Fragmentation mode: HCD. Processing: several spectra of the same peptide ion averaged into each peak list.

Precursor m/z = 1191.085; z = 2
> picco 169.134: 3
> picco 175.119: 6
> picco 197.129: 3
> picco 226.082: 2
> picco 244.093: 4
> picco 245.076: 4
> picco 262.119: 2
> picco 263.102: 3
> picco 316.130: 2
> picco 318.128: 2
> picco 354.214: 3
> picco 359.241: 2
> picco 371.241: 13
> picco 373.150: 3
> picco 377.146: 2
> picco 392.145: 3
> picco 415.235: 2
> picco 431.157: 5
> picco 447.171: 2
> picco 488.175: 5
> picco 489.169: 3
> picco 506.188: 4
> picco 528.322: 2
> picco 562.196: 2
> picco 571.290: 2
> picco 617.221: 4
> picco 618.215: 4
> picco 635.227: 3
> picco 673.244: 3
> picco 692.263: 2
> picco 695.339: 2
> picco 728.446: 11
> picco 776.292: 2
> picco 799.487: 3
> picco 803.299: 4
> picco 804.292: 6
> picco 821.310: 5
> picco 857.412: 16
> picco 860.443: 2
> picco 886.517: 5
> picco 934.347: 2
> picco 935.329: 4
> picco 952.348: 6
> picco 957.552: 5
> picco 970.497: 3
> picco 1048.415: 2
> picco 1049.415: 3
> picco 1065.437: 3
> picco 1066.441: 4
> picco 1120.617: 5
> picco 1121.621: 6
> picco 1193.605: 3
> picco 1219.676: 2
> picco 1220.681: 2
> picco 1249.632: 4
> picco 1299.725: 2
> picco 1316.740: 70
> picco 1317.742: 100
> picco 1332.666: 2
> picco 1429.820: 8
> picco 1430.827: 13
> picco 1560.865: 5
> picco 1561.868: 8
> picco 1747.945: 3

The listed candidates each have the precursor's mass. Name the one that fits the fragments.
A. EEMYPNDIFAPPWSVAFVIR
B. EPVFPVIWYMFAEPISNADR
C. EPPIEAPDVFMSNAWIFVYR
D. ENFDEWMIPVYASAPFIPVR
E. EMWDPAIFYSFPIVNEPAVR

ENFDEWMIPVYASAPFIPVR, candidate D.

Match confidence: firm
Marked peaks: 169.13 is internal-PV-CO; 175.12 is y1+; 197.13 is internal-PV; 226.08 is b2-H2O+; 244.09 is b2+; 245.08 is internal-DE; 262.12 is internal-NF; 263.10 is internal-FD; 316.13 is internal-EW; 318.13 is internal-WM; 354.21 is y3-NH3+; 371.24 is y3+; 373.15 is b3-H2O+; 377.15 is internal-NFD; 392.15 is internal-FDE; 431.16 is internal-DEW; 447.17 is internal-EWM; 488.18 is b4-H2O+; 506.19 is b4+; 562.20 is internal-DEWM; 617.22 is b5-H2O+; 635.23 is b5+; 728.45 is y6+; 799.49 is y7+; 803.30 is b6-H2O+; 804.29 is b6-NH3+; 821.31 is b6+; 886.52 is y8+; 934.35 is b7-H2O+; 935.33 is b7-NH3+; 952.35 is b7+; 957.55 is y9+; 1048.42 is b8-NH3+; 1049.42 is b8-NH3+ iso1; 1065.44 is b8+; 1066.44 is b8+ iso1; 1120.62 is y10+; 1121.62 is y10+ iso1; 1219.68 is y11+; 1220.68 is y11+ iso1; 1316.74 is y12+; 1317.74 is y12+ iso1; 1429.82 is y13+; 1430.83 is y13+ iso1; 1560.87 is y14+; 1561.87 is y14+ iso1